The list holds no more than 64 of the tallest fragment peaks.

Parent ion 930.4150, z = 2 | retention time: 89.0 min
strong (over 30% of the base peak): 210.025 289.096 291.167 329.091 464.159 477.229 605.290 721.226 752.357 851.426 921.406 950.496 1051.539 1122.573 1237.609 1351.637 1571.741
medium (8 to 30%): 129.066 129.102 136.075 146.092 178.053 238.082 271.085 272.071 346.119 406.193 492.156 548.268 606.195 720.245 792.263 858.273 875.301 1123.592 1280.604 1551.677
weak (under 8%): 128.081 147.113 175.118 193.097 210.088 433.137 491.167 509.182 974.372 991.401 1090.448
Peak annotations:
147.113: y1 +K
291.167: y3 +GS
406.193: y4 +D
477.229: y5 +A
548.268: y6 +A
605.290: y7 +G
752.357: y8 +F
851.426: y9 +V
950.496: y10 +V
1051.539: y11 +T
1122.573: y12 +A
1237.609: y13 +D
1571.741: y16 +GYN
289.096: b2 +QC[+57.0215]
346.119: b3 +G
509.182: b4 +Y
129.102: y1-H2O
271.085: b2-H2O
272.071: b2-NH3
329.091: b3-NH3
491.167: b4-H2O
492.156: b4-NH3
606.195: b5-NH3
720.245: b6-H2O
721.226: b6-NH3
792.263: b7-NH3
991.401: b9-H2O
921.406: precursor-H2O(2+)
129.066: internal GA
136.075: immonium Y
Candidates, best first:
1. QC[+57.0215]GYNDATVVFGAADGSK (confidence 0.99)
Formula: C78H118N22O29S
Calculated mass: 1858.8156 Da
Matched intensity: 79%
Bonds covered: 15 of 17
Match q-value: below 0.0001
Source protein: Uncharacterized protein (PA5414, Q9HTF0)

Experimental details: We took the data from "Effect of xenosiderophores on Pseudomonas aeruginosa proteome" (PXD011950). Sample organism: Pseudomonas aeruginosa PAO1. Sample details: strain: PAO1; material: cell lysate; medium: iron-starvation medium. The protease used was trypsin. MS/MS acquired on Q Exactive.